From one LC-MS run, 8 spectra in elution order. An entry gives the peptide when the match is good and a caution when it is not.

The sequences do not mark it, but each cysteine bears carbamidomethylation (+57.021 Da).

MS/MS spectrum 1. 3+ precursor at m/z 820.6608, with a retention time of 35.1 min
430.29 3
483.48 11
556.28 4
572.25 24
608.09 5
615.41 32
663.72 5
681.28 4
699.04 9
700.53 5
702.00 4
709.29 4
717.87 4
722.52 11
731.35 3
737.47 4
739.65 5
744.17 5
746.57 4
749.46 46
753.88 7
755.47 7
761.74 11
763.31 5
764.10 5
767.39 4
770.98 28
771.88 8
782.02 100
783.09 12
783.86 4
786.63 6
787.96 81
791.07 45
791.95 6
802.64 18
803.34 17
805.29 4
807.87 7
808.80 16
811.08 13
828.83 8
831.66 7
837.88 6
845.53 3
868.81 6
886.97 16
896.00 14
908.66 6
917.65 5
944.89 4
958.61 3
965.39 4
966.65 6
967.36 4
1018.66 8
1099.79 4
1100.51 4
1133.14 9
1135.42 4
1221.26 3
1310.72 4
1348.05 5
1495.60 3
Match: EHYPVSS[+79.9663]PSS[+79.9663]PS[+79.9663]PPAQPGGVSR
Match confidence: 0.55
Not ruled out: EHYPVS[+79.9663]SPSS[+79.9663]PS[+79.9663]PPAQPGGVSR (confidence 0.20); EHYPVSS[+79.9663]PS[+79.9663]SPS[+79.9663]PPAQPGGVSR (confidence 0.10); EHYPVS[+79.9663]S[+79.9663]PSSPS[+79.9663]PPAQPGGVSR (confidence 0.05)
These differ only in where the modification sits.
Ion assignments (first sequence):
y6 572.25
y10 965.39
y12^2 615.41
y13^2 699.04
y15^2 791.07
b3 430.29
b12 1495.60
b14^2 845.53
b20^2 1099.79
y17-H3PO4^2 868.81
b15-H3PO4^2 831.66
b16-H3PO4^2 896.00
y10^2 or b9-H3PO4^2 483.48
precursor-H3PO4^3 787.96

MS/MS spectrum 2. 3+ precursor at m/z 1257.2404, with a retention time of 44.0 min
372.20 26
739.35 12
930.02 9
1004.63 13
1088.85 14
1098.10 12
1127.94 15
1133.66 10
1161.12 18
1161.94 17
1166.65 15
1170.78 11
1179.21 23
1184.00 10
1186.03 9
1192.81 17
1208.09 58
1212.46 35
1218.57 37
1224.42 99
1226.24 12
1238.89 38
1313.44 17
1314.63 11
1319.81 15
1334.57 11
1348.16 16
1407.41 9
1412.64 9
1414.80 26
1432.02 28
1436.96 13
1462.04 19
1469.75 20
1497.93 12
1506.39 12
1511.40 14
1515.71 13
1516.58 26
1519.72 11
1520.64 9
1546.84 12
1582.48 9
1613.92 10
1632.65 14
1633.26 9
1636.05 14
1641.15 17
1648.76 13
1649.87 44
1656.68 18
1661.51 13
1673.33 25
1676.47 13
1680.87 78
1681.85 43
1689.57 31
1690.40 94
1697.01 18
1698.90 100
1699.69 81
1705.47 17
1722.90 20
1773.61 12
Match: AVGMPSPVS[+79.9663]PKLS[+79.9663]PGNSGSYSSGGSSASASGSSVTIPQK selected as M+2
Match confidence: 0.25
Not ruled out: AVGMPSPVS[+79.9663]PKLSPGNSGSYSSGGSSASASGSS[+79.9663]VTIPQK selected as M+2 (confidence 0.05); AVGMPSPVS[+79.9663]PKLSPGNSGSYSSGGSSASASGS[+79.9663]SVTIPQK selected as M+2 (confidence 0.05)
These differ only in where the modification sits.
Ion assignments (first sequence):
y3 372.20
y14 1319.81
y26^2 1179.21
y30^2 1432.02
y35^2 1705.47
b8 739.35
b36^2 1698.90
y31-H2O^2 1506.39
b35-H2O^2 1633.26
b36-H3PO4^2 1649.87
b29-H3PO4^2 or y29-H3PO4^2 1334.57
y34^2 or y35-H3PO4^2 1656.68

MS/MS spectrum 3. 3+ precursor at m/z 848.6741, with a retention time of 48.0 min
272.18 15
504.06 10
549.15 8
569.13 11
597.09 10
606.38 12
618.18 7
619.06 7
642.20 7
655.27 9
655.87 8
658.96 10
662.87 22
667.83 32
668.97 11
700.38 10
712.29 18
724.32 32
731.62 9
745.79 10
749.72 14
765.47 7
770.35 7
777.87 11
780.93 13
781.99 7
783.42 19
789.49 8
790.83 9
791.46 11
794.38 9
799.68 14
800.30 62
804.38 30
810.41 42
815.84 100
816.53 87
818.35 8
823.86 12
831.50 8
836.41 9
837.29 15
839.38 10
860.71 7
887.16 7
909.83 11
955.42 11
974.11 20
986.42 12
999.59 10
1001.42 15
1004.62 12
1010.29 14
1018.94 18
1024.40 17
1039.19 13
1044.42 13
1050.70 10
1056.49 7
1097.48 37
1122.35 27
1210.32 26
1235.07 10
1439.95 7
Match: GRLT[+79.9663]PS[+79.9663]PDIIVLS[+79.9663]DNEASS[+79.9663]PR
Match confidence: 0.75
Not ruled out: GRLT[+79.9663]PS[+79.9663]PDIIVLS[+79.9663]DNEAS[+79.9663]SPR (confidence 0.25)
These differ only in where the modification sits.
Ion assignments (first sequence):
y2 272.18
y5 597.09
y8 955.42
y9 1122.35
y10^2 618.18
y11^2 667.83
y12^2 724.32
y13^2 780.93
y15^2 887.16
y17^2 1018.94
b9 1097.48
b9^2 549.15
b11^2 655.27
b12^2 712.29
b15^2 909.83
y9-H3PO4 1024.40
y11-H2O^2 658.96
y14-H3PO4^2 789.49
b9-H3PO4 999.59
b12-H3PO4^2 662.87
b15-H3PO4^2 860.71
b18-H3PO4^2 1004.62
b18-H2O^2 1044.42
precursor-H3PO4^3 815.84

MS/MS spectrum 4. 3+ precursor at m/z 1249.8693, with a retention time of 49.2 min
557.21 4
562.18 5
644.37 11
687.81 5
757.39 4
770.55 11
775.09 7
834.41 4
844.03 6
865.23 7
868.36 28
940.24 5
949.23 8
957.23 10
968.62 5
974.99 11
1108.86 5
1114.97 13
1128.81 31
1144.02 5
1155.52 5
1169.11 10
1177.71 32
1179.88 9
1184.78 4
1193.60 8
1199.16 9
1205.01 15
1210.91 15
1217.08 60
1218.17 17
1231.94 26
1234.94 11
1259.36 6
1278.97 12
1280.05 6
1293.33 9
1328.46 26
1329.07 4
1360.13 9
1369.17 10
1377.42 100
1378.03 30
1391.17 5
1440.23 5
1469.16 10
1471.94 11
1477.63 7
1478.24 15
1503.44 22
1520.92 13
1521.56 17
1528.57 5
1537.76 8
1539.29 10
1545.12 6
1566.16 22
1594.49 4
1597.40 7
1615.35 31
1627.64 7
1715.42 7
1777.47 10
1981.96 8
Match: ESTSLGMSSLPTSDGFDHPAPSGQS[+79.9663]PEVGS[+79.9663]PTSLAR selected as M+1
Match confidence: 0.70
Not ruled out: ESTSLGMSSLPTSDGFDHPAPS[+79.9663]GQSPEVGS[+79.9663]PTSLAR selected as M+1 (confidence 0.15)
These differ only in where the modification sits.
Ion assignments (first sequence):
y6 644.37
y8 868.36
y11 1193.60
y22^2 1177.71
y23^2 1234.94
y24^2 1278.97
y26^2 1377.42
y28^2 1477.63
y29^2 1521.56
y31^2 1615.35
y32^3 1114.97
y33^2 1715.42
y33^3 1144.02
b28^2 1440.23
y8-H3PO4 770.55
y14-NH3 1528.57
y22-H3PO4^2 1128.81
y30-H3PO4^2 1537.76
y31-H3PO4^2 1566.16
b6-H2O 557.21
b28-H3PO4^2 1391.17
b30-H3PO4^2 1503.44
precursor-H3PO4^3 1217.08

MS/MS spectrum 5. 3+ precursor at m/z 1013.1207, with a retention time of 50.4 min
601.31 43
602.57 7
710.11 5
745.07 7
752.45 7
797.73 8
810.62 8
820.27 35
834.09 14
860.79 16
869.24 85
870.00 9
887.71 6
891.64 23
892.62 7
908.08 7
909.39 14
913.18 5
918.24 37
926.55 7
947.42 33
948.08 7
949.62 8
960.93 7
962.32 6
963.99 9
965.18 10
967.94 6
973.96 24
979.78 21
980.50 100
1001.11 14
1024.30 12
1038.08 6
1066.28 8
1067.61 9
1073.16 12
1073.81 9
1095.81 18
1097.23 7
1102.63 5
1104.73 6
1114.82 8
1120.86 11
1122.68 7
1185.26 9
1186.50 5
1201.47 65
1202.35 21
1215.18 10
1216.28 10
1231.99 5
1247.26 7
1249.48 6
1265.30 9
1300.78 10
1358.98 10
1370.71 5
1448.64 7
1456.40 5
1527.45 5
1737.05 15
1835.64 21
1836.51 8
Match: YAAS[+79.9663]DS[+79.9663]EPERDELLVPAAAGPYATVQR selected as M+1
Match confidence: 0.75
Not ruled out: Y[+79.9663]AAS[+79.9663]DSEPERDELLVPAAAGPYATVQR selected as M+1 (confidence 0.10)
These differ only in where the modification sits.
Ion assignments (first sequence):
y8 891.64
y9 962.32
y11 1104.73
y12 1201.47
y12^2 601.31
y13 1300.78
y18^2 963.99
b15 1835.64
b18^2 1038.08
b19^2 1073.81
b22^2 1231.99
b10-NH3 1249.48
b14-H3PO4^2 820.27
b15-H2O^2 909.39
b19-H3PO4^2 1024.30
b14^2 or b15-H3PO4^2 869.24
b15^2 or b16-H3PO4^2 918.24
b25-H2O^2 or b25-NH3^2 1358.98
precursor-H3PO4^3 980.50
y8 13C 892.62
y12 13C 1202.35
b15 13C 1836.51

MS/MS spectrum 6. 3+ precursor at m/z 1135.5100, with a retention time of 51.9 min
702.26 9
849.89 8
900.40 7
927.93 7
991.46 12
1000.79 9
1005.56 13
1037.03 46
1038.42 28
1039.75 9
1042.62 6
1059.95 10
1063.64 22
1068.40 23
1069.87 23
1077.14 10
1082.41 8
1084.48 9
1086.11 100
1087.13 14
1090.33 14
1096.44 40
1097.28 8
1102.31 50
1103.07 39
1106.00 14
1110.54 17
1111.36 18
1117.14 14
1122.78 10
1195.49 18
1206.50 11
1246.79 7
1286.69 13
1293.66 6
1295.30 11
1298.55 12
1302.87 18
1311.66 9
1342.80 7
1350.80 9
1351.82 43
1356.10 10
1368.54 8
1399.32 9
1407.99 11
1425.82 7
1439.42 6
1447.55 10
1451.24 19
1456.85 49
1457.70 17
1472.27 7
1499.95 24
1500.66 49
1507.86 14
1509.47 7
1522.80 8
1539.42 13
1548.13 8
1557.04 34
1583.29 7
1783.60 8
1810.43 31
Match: YQISPIPLSSETCTSNVSSFVDS[+79.9663]PTSKS[+79.9663]PK selected as M+1
Match confidence: 0.35
Not ruled out: YQISPIPLSSETCTSNVSSFVDSPTS[+79.9663]KS[+79.9663]PK selected as M+1 (confidence 0.10); YQISPIPLSSETCTSNVSSFVDS[+79.9663]PTS[+79.9663]KSPK selected as M+1 (confidence 0.10); YQISPIPLSSETCTSNVSSFVDSPT[+79.9663]SKS[+79.9663]PK selected as M+1 (confidence 0.05)
These differ only in where the modification sits.
Ion assignments (first sequence):
y8 991.46
y12 1439.42
y22^2 1246.79
y24^2 1351.82
y26^2 1456.85
y27^2 1499.95
y27^3 1000.79
y28^2 1557.04
y28^3 1038.42
b6 702.26
y13-NH3 1509.47
y19-H2O^2 1086.11
y20-H3PO4^2 1110.54
y24-H2O^2 1342.80
y25-H2O^2 1399.32
y27-H3PO4^2 1451.24
y28-H3PO4^2 1507.86
b12-H2O 1298.55
y24-H3PO4^2 or y23^2 1302.87
y25^2 or y26-H3PO4^2 1407.99
precursor-H3PO4^3 1102.31

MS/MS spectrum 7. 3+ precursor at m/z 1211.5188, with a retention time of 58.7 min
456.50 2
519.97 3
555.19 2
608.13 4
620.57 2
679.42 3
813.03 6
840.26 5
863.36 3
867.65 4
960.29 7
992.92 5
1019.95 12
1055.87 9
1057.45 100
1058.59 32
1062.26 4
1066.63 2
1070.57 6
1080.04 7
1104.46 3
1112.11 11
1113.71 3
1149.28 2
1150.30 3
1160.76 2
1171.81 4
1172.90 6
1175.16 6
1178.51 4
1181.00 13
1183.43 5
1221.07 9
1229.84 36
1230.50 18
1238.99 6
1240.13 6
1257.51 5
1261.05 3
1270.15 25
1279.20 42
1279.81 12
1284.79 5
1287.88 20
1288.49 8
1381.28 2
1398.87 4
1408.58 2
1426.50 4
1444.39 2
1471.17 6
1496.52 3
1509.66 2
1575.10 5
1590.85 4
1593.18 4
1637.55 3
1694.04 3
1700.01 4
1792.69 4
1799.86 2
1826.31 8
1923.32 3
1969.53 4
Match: KVS[+79.9663]GPDSSLDSSWS[+79.9663]PTYSVMFGVPPGPTNEMSK selected as M+1
Match confidence: 0.15
Not ruled out: KVSGPDS[+79.9663]SLDSSWS[+79.9663]PTYSVMFGVPPGPTNEMSK selected as M+1 (confidence 0.15); KVSGPDSS[+79.9663]LDSSWS[+79.9663]PTYSVMFGVPPGPTNEMSK selected as M+1 (confidence 0.15); KVSGPDSSLDS[+79.9663]SWS[+79.9663]PTYSVMFGVPPGPTNEMSK selected as M+1 (confidence 0.10)
These differ only in where the modification sits.
Ion assignments (first sequence):
y5 608.13
y8 863.36
y9 960.29
y10 1057.45
y19^2 1019.95
b13 1426.50
b13-H2O 1408.58
b21-H3PO4^2 1160.76
b23-H3PO4^2 1238.99
b23-H2O^2 1279.20
b23-NH3^2 1279.81
b22-H2O^2 or b22-NH3^2 1229.84
b23^2 or b24-H3PO4^2 1287.88
y10 13C 1058.59

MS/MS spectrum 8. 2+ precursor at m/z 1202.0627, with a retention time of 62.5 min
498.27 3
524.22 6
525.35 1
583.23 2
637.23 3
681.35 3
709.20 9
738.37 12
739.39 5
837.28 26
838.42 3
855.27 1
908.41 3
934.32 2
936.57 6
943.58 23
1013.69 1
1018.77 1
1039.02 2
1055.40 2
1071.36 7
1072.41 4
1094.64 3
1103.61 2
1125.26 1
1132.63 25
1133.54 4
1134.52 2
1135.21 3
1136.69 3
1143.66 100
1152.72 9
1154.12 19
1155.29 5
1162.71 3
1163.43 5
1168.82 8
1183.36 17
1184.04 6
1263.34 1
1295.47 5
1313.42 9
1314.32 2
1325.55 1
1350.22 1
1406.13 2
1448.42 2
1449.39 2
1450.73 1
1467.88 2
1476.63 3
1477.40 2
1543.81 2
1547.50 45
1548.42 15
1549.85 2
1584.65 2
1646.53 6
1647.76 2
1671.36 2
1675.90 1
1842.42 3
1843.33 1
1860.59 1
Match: EYGS[+79.9663]PLKAYT[+79.9663]PVVVTLWYR selected as M+1
Match confidence: 0.80
Not ruled out: EY[+79.9663]GSPLKAYT[+79.9663]PVVVTLWYR selected as M+1 (confidence 0.10); EYGS[+79.9663]PLKAY[+79.9663]TPVVVTLWYR selected as M+1 (confidence 0.05)
These differ only in where the modification sits.
Ion assignments (first sequence):
y3 524.22
y4 637.23
y5 738.37
y7 936.57
y9 1132.63
y10 1313.42
y11 1476.63
y12 1547.50
y15^2 943.58
y17^2 1055.40
y10-H2O 1295.47
b6-H2O 709.20
b8-H2O 908.41
b9-H2O 1071.36
b12-H2O 1448.42
b14-H2O 1646.53
y6 or b7-H2O 837.28
precursor-H3PO4^2 1152.72
y3 13C 525.35
y5 13C 739.39
y9 13C 1133.54
y10 13C 1314.32
y12 13C 1548.42

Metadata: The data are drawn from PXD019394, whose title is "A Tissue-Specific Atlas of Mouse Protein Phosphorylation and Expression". The specimen is from Mus musculus. The sample: run type: fraction series; material: testis; extract: phosphopeptides, SCX-IMAC enrichment; fraction: 4. Protein cleavage by trypsin. Which instrument and fragmentation? LTQ Orbitrap and CID. MS2 resolution: low (0.5 m/z tolerance).